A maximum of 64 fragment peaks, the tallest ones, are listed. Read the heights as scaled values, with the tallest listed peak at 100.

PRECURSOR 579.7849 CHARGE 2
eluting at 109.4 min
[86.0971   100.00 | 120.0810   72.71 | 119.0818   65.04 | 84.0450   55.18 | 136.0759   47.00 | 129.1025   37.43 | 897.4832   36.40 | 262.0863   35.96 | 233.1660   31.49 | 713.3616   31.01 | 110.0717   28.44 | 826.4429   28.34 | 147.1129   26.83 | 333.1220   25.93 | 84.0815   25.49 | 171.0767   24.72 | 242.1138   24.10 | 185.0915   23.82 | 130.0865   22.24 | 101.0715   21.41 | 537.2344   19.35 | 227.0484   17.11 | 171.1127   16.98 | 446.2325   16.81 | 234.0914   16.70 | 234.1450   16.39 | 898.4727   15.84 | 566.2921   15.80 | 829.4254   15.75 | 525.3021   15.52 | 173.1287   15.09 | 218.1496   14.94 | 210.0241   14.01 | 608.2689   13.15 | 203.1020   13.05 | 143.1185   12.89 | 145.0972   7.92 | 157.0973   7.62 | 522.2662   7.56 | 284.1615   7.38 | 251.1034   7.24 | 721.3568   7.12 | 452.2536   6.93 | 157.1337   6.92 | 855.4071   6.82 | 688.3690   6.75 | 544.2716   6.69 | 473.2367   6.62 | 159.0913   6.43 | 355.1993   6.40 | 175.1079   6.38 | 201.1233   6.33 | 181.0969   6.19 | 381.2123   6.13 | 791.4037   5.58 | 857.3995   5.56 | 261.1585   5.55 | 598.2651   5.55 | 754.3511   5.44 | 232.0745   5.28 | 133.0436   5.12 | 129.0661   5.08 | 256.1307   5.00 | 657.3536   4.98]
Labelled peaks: {"immonium K-NH3": 84.08, "immonium L/I": 86.10, "immonium F": 120.08, "y1-H2O": 129.10, "y1-NH3": 130.09, "immonium C(cam)": 133.04, "immonium Y": 136.08, "y1": 147.11, "y2-NH3": 201.12, "y2": 218.15, "internal C(cam)A": 232.07, "internal LF-CO": 233.17, "a2": 234.09, "internal LF": 261.16, "b2": 262.09, "b3": 333.12, "y3": 381.21, "y4": 452.25, "y5": 566.29, "y6": 713.36, "y7": 826.44, "y8": 897.48}
Sequences that fit: {"TC(cam)ALFNAYAK": 0.99}
Chemical formula: C52H79N13O15S
Theoretical neutral mass: 1157.5539 Da
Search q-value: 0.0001
Measured neutral mass: 1157.555 Da
Order taken from the database: T1-C2
Probable second peptide in the scan: IPSAVGYQPTLAGEM(ox)GK (3+), giving b6 525.30, y5 537.23, y6 608.27, b7 688.37, y7 721.36

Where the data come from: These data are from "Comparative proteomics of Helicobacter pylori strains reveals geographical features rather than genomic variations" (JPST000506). Sample details: organism: Helicobacter pylori. Proteolytic enzyme: trypsin.